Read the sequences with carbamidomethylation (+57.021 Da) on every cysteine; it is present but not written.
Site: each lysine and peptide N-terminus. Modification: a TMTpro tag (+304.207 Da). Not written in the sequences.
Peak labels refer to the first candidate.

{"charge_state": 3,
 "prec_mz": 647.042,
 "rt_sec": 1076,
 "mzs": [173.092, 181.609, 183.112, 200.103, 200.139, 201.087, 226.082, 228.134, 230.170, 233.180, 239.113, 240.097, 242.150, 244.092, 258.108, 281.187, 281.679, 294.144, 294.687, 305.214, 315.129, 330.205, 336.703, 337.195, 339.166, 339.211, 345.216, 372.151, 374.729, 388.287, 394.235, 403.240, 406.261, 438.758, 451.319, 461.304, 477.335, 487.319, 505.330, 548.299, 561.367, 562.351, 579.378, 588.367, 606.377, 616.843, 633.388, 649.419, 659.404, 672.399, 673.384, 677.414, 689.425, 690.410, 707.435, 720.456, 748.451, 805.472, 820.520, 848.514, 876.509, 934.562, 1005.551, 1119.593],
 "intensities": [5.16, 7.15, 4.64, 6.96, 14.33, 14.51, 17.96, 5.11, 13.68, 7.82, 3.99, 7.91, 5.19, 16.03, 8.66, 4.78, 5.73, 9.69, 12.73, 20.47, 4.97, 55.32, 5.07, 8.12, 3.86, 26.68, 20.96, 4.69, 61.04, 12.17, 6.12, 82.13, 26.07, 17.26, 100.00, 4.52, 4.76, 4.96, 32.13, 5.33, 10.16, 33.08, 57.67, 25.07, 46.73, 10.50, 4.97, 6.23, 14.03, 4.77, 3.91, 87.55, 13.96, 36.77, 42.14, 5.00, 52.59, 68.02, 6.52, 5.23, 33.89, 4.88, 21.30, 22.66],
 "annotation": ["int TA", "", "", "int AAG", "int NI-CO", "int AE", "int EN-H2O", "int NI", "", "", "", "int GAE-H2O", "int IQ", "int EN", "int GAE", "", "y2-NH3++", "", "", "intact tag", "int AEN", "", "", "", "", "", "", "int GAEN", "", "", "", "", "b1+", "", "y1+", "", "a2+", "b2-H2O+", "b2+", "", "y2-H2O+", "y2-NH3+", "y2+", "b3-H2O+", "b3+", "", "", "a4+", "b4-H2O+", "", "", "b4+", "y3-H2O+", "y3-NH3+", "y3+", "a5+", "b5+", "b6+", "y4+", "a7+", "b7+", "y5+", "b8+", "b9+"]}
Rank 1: TVTAAGAENIQQK, high
Chemical formula: C71[13C]14H145N19[15N]4O27; Calculated monoisotopic mass: 1938.1031 Da; Intensity explained: 69%; Cleavages seen: 12 of 12; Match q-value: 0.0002; Source protein: Sister chromatid cohesion protein PDS5 homolog A (PDS5A, Q29RF7); Location: 1240-1252

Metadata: Taxon: Homo sapiens. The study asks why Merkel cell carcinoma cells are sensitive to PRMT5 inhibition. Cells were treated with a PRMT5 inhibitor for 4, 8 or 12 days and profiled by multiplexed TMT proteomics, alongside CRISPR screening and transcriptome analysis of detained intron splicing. Experimental condition: material: Merkel cell carcinoma cells. Enzymatic digestion was performed using trypsin. Peptides were fragmented with HCD and the spectra were recorded on Orbitrap Eclipse.